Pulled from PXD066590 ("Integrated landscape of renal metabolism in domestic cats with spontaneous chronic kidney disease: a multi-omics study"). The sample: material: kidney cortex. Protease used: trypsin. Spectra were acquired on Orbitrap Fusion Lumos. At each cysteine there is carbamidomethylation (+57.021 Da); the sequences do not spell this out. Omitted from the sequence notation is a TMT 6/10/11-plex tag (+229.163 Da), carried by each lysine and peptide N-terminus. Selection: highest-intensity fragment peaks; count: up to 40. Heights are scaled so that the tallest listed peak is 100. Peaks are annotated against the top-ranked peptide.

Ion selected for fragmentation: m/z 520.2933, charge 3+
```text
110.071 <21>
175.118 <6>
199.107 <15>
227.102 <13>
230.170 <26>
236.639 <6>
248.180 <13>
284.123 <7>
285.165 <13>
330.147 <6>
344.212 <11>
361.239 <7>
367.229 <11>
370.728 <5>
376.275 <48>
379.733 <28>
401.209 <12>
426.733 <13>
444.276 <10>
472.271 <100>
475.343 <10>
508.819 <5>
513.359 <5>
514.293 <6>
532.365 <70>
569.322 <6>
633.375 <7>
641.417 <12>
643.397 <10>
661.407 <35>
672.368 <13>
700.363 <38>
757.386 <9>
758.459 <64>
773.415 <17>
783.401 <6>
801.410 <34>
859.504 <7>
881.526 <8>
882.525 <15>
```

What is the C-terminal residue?
Lysine (K)

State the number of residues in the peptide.
Peptide length = 10 residues.

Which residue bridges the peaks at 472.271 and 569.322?
The interval measures 97.051 and matches proline (P), residue mass 97.053.

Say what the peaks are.
376.28 [y1 +K], 475.34 [y2 +V], 532.37 [y3 +G], 661.41 [y4 +E], 758.46 [y5 +P], 379.73 [y5 2+], 859.50 [y6 +T], 344.21 [b1 +N], 472.27 [b2 +Q], 569.32 [b3 +P], 700.36 [b4 +M], 801.41 [b5 +T], 643.40 [y4-H2O], 370.73 [y5-H2O 2+], 783.40 [b5-H2O], 444.28 [a2], 672.37 [a4], 773.42 [a5], 514.29 [precursor-H2O 3+], 199.11 [internal-TP], 227.10 [internal-PE], 284.12 [internal-PEG], 330.15 [internal-PMT], 230.17 [tag ion]

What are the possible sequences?
NQPMTPEGVK, 0.99